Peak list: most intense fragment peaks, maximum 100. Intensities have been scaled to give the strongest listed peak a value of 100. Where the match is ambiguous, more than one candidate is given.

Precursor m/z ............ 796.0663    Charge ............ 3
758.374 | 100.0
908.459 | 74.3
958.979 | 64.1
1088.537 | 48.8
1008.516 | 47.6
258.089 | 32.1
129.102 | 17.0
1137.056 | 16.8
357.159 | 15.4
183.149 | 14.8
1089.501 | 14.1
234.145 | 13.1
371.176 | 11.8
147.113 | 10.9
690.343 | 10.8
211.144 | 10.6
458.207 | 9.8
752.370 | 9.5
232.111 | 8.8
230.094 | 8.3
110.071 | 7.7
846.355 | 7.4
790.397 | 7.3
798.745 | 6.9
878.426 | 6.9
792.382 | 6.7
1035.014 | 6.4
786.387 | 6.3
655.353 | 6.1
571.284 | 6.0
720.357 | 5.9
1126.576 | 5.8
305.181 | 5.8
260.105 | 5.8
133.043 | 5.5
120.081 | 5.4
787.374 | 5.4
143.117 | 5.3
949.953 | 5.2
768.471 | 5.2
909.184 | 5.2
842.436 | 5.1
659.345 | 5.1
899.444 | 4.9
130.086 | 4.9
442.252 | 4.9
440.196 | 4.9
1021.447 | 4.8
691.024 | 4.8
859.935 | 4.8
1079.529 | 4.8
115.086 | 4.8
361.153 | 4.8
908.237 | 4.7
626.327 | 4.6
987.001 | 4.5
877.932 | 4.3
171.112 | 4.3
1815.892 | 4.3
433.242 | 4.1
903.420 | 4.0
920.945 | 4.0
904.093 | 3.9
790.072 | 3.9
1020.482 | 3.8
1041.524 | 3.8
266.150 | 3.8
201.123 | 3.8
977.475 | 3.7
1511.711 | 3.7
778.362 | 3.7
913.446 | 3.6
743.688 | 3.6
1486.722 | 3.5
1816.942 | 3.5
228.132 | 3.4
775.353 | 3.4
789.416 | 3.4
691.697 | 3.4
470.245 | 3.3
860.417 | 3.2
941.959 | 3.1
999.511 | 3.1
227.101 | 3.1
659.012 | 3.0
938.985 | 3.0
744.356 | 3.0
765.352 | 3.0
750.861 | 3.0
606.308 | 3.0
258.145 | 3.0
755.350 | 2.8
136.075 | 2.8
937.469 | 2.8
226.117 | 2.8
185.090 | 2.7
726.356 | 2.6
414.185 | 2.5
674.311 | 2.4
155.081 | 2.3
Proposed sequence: IPC(cam)VTPETVVIRSEDQEQASK
Reliability: 0.99
Other candidates: none
PTMs: carbamidomethylation on C3; Elemental formula: C100H168N28O37S; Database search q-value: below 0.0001; Protein: Ankyrin-1 (Ank1, Q02357); Protein positions: 858-878; Taxon: Mus musculus; Measured neutral mass: 2385.177 Da
Annotation:
129.102	y1-H2O
130.086	y1-NH3
133.043	imm C(cam)
147.113	y1
183.149	a2
201.123	internal VT
211.144	b2
230.094	internal PC(cam)-CO
232.111	internal C(cam)V-CO
234.145	y2
258.089	internal PC(cam)
260.105	internal C(cam)V
305.181	y3
357.159	internal PC(cam)V
361.153	internal C(cam)VT
371.176	b3
433.242	y4
458.207	internal PC(cam)VT
470.245	b4
571.284	b5
690.343	y6
758.374	y20^3+
790.072	prec-H2O^3+
790.397	prec-NH3^3+
859.935	y15^2+
899.444	y16-H2O^2+
908.459	y16^2+
958.979	y17^2+
977.475	b17^2+
999.511	y18-H2O^2+
1008.516	y18^2+
1021.447	y9
1041.524	b18^2+
1079.529	y19-H2O^2+
1088.537	y19^2+
1137.056	y20^2+
1815.892	y16

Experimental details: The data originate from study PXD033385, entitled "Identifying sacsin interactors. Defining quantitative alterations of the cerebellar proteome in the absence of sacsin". The study's record names Homo sapiens and Mus musculus. Proteolysis was carried out with trypsin. Fragmented by HCD.